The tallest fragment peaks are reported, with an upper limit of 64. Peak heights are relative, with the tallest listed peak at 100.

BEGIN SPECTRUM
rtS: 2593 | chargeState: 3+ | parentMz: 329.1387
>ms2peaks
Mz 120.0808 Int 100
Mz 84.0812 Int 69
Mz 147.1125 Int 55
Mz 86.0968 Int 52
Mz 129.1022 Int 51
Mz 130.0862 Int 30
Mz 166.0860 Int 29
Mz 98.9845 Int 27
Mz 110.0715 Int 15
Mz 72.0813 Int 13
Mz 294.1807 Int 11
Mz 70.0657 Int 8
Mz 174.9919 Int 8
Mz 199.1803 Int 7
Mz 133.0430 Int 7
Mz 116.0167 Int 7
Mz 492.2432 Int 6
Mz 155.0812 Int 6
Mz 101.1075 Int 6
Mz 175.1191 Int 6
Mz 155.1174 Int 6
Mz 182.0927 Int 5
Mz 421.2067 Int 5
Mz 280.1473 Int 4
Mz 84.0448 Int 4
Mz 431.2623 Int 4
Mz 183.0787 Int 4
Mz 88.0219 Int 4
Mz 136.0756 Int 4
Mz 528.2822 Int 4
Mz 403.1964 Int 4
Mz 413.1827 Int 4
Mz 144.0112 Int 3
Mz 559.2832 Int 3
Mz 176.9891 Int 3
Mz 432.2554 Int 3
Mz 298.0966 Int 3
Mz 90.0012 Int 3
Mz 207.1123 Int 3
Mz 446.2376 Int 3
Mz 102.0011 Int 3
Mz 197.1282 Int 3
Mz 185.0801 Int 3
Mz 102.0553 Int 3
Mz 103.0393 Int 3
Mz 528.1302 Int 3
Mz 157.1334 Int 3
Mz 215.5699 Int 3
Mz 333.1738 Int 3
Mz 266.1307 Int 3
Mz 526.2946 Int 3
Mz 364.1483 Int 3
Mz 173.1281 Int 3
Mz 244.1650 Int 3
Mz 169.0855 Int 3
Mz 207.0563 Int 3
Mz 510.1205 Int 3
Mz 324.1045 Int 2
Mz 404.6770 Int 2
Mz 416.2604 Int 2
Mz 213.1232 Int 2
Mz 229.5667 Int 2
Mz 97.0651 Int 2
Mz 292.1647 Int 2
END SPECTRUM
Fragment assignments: 147.11 [y1+ +K], 294.18 [y2+ +F], 528.28 [y4+ +SF], 333.17 [y5++ +H], 229.57 [b3++ +C[Carbamidomethyl]C[Carbamidomethyl]H], 129.10 [y1-H2O+], 130.09 [y1-NH3+], 404.68 [y6-NH3++], 133.04 [a1+], 84.08 [immonium K-NH3], 101.11 [immonium K], 110.07 [immonium H], 120.08 [immonium F]
Top candidate: C[Carbamidomethyl]C[Carbamidomethyl]HSFFK
Match confidence: 0.99
Modifications: carbamidomethylation on C1 and carbamidomethylation on C2
Calculated monoisotopic mass: 984.3946 Da
Mass error: -0.3 ppm

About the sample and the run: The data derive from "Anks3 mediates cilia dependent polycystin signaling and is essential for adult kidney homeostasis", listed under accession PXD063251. The sample was obtained from Mus musculus. Sample conditions: strain: Pkd1 flox/flox; Pax8rtTA; TetOCre; material: primary kidney cell culture; extract: anti-Anks3 immunoprecipitate, 75 kDa gel band. enzyme=trypsin. Instrument for these spectra: Q Exactive Plus.